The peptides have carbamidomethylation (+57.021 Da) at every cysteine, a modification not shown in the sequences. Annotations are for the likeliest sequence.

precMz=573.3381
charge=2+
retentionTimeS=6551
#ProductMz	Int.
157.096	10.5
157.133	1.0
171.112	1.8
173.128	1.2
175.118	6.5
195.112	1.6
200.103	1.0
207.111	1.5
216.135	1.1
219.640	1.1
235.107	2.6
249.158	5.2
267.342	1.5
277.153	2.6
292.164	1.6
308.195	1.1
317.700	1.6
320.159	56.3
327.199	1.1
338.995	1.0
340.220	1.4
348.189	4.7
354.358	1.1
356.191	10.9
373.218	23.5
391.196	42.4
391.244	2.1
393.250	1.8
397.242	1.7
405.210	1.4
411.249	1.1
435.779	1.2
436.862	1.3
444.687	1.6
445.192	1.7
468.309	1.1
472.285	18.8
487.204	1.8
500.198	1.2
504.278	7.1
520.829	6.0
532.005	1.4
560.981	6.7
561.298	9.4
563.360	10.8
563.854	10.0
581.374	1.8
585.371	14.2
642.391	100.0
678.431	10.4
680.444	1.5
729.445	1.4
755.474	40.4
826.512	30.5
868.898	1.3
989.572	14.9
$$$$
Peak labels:
642.391  y6+
320.159  b2+
391.196  b3+
755.474  y7+
826.512  y8+
373.218  y3+
472.285  y4+
989.572  y9+
585.371  y5+
356.191  y3-NH3+
157.096  b1+
561.298  b5+
504.278  b4+
175.118  y1+
348.189  int. YAL
235.107  int. YA
171.112  int. LG
292.164  a2+
207.111  int. YA-CO
405.210  int. YALG
ID: [Carbamyl]-LYALGLVPTR [99%]
Calculated monoisotopic mass: 1144.6604 Da
Share of listed intensity explained: 81%
From protein: U3 small nucleolar ribonucleoprotein protein IMP3 (IMP3, Q9NV31)
Position in protein: 83-92
Species: Homo sapiens
Measured neutral mass: 1144.662 Da

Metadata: Species: Homo sapiens. Sample conditions: strain: NB4; material: cells; medium: RPMI-1640; method: label-free nanoLC-MS/MS, Q Exactive, Top10 HCD. Digestion: trypsin. These are HCD spectra.